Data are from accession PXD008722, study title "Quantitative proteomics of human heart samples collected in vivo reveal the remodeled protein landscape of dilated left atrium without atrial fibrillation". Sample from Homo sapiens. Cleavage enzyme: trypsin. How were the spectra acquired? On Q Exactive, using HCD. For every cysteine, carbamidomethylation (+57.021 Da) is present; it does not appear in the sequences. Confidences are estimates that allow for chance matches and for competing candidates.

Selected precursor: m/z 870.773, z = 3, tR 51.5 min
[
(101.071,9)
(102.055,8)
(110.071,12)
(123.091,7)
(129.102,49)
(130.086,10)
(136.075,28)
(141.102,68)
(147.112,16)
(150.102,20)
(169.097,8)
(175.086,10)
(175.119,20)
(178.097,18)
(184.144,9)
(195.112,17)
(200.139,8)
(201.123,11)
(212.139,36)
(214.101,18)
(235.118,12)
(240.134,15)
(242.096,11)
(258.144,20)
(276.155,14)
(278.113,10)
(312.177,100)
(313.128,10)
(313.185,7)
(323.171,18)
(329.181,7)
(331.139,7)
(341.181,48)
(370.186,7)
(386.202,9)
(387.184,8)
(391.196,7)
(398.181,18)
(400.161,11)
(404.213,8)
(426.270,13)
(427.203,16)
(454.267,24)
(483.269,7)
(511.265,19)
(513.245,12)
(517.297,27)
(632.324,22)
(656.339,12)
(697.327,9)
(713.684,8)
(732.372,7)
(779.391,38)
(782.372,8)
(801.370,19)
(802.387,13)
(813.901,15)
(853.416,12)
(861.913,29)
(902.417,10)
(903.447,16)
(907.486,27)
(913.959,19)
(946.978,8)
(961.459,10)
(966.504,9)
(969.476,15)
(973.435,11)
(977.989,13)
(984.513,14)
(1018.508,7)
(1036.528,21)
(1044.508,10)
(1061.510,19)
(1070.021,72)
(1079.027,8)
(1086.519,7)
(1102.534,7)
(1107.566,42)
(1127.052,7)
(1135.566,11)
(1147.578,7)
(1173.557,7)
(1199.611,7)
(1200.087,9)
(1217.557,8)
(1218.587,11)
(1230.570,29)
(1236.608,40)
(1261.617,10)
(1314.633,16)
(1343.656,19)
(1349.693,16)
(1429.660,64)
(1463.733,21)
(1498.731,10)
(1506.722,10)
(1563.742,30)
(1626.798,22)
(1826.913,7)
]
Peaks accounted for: no assignments
Putative peptide: no peptide assigned
Neutral mass: 2609.297 Da